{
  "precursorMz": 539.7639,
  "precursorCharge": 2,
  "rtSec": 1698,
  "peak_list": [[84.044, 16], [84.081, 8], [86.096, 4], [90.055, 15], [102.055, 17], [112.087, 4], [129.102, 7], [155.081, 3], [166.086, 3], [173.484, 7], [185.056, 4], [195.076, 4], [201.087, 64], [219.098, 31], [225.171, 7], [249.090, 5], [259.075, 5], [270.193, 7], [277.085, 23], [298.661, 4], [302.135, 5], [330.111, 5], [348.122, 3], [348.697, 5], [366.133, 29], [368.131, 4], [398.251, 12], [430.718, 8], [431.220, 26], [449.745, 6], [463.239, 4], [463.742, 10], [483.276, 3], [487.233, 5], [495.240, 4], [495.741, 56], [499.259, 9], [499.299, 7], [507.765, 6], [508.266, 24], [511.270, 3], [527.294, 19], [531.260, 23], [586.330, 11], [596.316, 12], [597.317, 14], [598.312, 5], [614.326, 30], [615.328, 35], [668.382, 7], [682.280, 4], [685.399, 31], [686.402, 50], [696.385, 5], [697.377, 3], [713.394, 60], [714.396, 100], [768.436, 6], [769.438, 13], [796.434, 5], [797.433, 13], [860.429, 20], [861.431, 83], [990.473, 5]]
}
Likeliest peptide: RLQESVM(ox)EA
Confidence in the match: 99%
Modifications: oxidation on M7 | Monoisotopic mass: 1077.5125 Da | Error: +0.7 ppm | Backbone bonds with an ion: 7 of 8 | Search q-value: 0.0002 | From protein: Double-strand-break repair protein rad21 homolog (RAD21, O60216) | Protein positions: 450-458 | Protein's organism: Homo sapiens | Measured neutral mass: 1077.513 Da
Fragment annotation: y1 at 90.055 | y2 at 219.098 | y3 at 366.133 | b2 at 270.193 | b3 at 398.251 | b4 at 527.294 | b5 at 614.326 | b6 at 713.394 | b7 at 860.429 | b7(2+) at 430.718 | b8(2+) at 495.240 | y2-18 at 201.087 | y3-64 at 302.135 | y3-18 at 348.122 | b5-18 at 596.316 | b5-18(2+) at 298.661 | b7-64 at 796.434 | a4 at 499.299 | a5 at 586.330 | a6 at 685.399 | precursor-64(2+) at 507.765 | immonium E-18 at 84.044 | immonium L/I at 86.096 | immonium E at 102.055 | immonium R-17 at 112.087

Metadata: The sample under study is from Homo sapiens. Experimental condition: run type: fraction series; strain: SK-N-MC expressing HLA-A*02:01; material: cells; health: Ewing sarcoma; treatment: interferon gamma; dose: 100 IU/mL; time: 24 h; extract: HLA class I peptides (bb7.2 immunoprecipitation); fraction: 4. These peptides were analyzed without prior protease digestion. Mass spectrometer Orbitrap Fusion, fragmentation HCD.